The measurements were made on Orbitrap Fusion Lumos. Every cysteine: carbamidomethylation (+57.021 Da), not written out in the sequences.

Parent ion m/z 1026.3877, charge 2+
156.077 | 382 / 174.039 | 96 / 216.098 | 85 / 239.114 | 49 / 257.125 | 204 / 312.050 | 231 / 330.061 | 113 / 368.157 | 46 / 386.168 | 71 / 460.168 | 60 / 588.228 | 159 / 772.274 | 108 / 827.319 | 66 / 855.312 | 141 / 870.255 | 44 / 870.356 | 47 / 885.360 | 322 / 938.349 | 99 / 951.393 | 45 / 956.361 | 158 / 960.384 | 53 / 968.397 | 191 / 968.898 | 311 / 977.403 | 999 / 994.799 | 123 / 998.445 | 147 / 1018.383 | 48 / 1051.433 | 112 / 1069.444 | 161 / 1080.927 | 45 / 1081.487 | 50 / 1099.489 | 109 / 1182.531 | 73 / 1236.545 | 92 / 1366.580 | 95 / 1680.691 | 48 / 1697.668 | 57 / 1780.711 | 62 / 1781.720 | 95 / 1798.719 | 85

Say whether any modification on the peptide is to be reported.
Yes, record phosphorylation on S11.

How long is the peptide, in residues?
17 residues.

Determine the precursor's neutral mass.
That works out to 2050.761 Da: (m/z − 1.00728) × 2.

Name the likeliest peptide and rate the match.
#1 SQEDEEHTILS(ph)DSDETH | high, 98%

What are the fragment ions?
* 156.077 = y1
* 257.125 = y2
* 386.168 = y3
* 588.228 = y5
* 870.255 = y7
* 216.098 = b2
* 460.168 = b4
* 855.312 = b7
* 956.361 = b8
* 1069.444 = b9
* 1182.531 = b10
* 239.114 = y2-H2O
* 368.157 = y3-H2O
* 772.274 = y7-H3PO4
* 885.360 = y8-H3PO4
* 998.445 = y9-H3PO4
* 1099.489 = y10-H3PO4
* 1236.545 = y11-H3PO4
* 938.349 = b8-H2O
* 1051.433 = b9-H2O
* 1366.580 = b12-H3PO4
* 1697.668 = b15-H3PO4
* 1798.719 = b16-H3PO4
* 827.319 = a7
* 977.403 = precursor-H3PO4^2

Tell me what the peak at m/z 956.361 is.
The ion observed at m/z 956.361 is b8. It represents the first 8 residues (SQEDEEHT), charge 1+.